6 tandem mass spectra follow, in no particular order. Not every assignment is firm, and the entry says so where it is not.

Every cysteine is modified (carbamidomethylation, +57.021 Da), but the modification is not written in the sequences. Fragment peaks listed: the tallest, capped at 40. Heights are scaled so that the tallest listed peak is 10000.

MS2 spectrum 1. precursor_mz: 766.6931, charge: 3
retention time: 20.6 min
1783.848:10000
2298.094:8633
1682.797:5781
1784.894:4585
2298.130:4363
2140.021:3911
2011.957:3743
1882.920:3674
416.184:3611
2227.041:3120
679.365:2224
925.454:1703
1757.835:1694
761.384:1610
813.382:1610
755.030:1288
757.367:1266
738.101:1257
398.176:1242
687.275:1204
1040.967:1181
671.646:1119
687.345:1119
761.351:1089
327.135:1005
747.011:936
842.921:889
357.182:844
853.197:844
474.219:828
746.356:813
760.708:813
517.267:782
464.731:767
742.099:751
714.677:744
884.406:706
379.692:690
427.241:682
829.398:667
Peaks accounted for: y7 = 757.367, y9 +PA = 925.454, y15^2+ = 813.382, y16 +G = 1682.797, y17 +T = 1783.848, y18 +V = 1882.920, y19 +E = 2011.957, y21 +GA = 2140.021, y22 +S = 2227.041, b5 = 416.184, b18 = 1757.835, b21^2+ +HAD = 1040.967, b5-H2O = 398.176, parent-H2O^3+ = 760.708, parent = 2298.094, int GAEV = 357.182
Peptide candidates:
1) ASGAEVTGNLRDSDPAESHADAK, 90%
Bond coverage: 11 of 22

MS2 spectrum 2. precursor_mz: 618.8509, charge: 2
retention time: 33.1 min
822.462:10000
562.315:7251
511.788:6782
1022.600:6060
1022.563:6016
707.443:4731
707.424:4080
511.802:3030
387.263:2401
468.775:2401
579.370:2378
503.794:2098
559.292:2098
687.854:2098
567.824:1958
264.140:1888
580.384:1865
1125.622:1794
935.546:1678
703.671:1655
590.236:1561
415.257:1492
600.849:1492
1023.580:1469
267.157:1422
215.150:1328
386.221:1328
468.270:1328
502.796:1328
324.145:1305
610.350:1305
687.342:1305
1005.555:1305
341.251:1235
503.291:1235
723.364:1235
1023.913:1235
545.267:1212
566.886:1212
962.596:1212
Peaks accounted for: y4 = 579.370, y5 +Q = 707.424, y6 +D = 822.462, y7 +L = 935.546, y7^2+ = 468.270, y8 +S = 1022.563, y8^2+ = 511.788, y9^2+ +T = 562.315, b4 = 415.257, y8-NH3 = 1005.555, a4 = 387.263, parent-NH3^2+ = 610.350
Peptide candidates:
1) LTSLDQYIKR, 99%
Bond coverage: 6 of 9

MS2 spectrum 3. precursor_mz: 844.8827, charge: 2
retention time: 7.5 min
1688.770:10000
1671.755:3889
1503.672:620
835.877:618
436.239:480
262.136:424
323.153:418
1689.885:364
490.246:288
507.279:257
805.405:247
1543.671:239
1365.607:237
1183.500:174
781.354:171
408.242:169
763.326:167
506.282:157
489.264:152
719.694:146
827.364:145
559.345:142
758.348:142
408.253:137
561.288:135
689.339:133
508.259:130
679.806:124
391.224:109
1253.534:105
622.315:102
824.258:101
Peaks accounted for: y4 = 506.282, y11 = 1253.534, y13 +HL = 1503.672, b11 = 1183.500, y14-NH3 = 1543.671, b5-H2O = 489.264, b5-NH3 = 490.246, b6-NH3 = 561.288, b13-NH3 = 1365.607, b14-NH3^2+ = 763.326, parent-H2O^2+ = 835.877
Peptide candidates:
1) QGHLAADCTNDKACK, 60%

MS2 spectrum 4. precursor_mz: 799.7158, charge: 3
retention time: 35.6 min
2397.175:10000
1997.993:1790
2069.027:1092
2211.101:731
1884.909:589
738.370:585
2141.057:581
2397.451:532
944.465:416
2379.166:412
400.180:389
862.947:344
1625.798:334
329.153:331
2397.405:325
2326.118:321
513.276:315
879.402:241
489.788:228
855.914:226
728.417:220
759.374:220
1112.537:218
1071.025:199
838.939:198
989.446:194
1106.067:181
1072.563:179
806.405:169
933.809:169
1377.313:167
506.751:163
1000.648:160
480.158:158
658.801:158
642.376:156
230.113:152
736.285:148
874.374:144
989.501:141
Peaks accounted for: y7 = 728.417, y9^2+ +IH = 489.788, y14 = 1625.798, y15^2+ +V = 862.947, y16 +C = 1884.909, y17 +L = 1997.993, y18 +A = 2069.027, y20 +AA = 2211.101, y20^2+ = 1106.067, y21 +D = 2326.118, b4 = 329.153, b5 +A = 400.180, b6 +L = 513.276, a3 = 230.113, parent = 2397.175
Peptide candidates:
1) ADAAALCVTCDRDIHSANPLAR, 90%
Bond coverage: 9 of 21

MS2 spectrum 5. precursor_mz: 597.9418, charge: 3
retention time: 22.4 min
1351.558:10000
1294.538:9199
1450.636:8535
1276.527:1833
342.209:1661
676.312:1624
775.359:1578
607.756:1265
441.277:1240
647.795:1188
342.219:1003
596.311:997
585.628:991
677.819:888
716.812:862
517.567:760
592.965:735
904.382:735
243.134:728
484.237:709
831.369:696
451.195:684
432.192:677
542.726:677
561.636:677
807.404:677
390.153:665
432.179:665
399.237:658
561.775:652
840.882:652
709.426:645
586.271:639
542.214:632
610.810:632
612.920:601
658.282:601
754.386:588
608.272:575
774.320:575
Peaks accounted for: y10^2+ = 542.214, y13 +PGG = 1294.538, y14 +G = 1351.558, y15 +V = 1450.636, y16^2+ +V = 775.359, b2 +LE = 243.134, b3 +V = 342.209, b4 +V = 441.277, y3-H2O = 390.153, y13-H2O = 1276.527, y15-H2O^2+ = 716.812
Peptide candidates:
1) LEVVGPGGPPDGHGDDHH, 90%
Bond coverage: 5 of 17

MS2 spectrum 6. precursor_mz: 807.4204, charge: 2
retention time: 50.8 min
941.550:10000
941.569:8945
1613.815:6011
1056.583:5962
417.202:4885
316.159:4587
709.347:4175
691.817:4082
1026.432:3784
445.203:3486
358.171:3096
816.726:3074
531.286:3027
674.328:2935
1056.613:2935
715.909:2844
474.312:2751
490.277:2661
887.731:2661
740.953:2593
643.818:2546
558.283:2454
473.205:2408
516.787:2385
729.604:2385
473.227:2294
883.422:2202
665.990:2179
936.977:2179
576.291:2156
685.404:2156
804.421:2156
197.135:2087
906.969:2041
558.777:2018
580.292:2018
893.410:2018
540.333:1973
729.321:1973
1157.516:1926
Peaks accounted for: y4 = 474.312, y8 = 941.550, y9 +D = 1056.583, b5 = 558.283
Peptide candidates:
1) SLDELDPEIQSIVR, 60%

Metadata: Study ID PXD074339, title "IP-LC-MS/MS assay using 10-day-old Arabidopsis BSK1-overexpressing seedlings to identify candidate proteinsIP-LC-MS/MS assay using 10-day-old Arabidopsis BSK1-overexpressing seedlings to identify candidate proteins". Origin (species): Arabidopsis thaliana. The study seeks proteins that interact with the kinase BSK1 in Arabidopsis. Experimental condition: material: seedlings; time: 10 days; extract: anti-GFP immunoprecipitation. Digested with trypsin. Acquisition: CID on timsTOF Pro.